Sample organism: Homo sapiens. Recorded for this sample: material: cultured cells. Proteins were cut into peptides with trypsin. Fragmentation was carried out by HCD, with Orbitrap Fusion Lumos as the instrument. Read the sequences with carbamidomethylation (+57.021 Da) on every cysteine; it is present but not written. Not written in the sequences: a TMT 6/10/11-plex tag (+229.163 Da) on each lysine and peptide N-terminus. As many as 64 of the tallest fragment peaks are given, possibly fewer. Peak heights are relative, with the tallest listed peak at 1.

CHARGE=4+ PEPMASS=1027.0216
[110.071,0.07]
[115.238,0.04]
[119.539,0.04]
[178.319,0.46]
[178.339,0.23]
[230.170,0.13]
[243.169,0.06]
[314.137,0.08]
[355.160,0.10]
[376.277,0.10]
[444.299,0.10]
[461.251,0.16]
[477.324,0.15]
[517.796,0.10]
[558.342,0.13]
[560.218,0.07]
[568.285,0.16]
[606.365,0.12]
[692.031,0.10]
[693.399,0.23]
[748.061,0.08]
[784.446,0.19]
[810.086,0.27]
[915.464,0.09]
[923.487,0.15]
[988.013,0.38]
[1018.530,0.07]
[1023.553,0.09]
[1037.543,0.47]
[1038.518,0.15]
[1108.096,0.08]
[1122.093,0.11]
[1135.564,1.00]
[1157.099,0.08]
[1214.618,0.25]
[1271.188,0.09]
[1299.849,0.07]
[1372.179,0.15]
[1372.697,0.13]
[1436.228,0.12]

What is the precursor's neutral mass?
Using (m/z − 1.00728) × 4, the mass is 4104.057 Da.

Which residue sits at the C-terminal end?
Lysine, written K.

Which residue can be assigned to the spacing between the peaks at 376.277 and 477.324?
Measured gap 101.047 versus residue mass 101.048: a match to threonine (T).

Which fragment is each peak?
immonium H at 110.07; cleaved tag at 230.17; internal PDT at 314.14; internal PAAD at 355.16; y1+ at 376.28; b2+ at 444.30; b6++ at 461.25; y2+ at 477.32; b7++ at 517.80; b3+ at 558.34; y8++ at 568.29; y3+ at 606.37; b17+++ at 692.03; y4+ at 693.40; b19+++ at 748.06; b5+ at 784.45; b21+++ at 810.09; y6+ at 923.49; b16++ at 988.01; b17++ at 1037.54; y7+ at 1038.52; y8+ at 1135.56; b20++ at 1157.10; b21++ at 1214.62; b22++ at 1271.19; b24++ at 1372.18; b25++ at 1436.23

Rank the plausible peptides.
1) TLNPEHLGQGGVQREEVPAADLSDQVPDTESETK (very strong, 99%)

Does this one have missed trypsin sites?
n = 1; after R14.

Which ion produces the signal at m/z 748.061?
That's b19+++ at m/z 748.061, in other words the first 19 residues (TLNPEHLGQGGVQREEVPA), charge 3+.

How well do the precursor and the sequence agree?
That is an error of -2.0 ppm, since the calculated m/z is 1027.0236.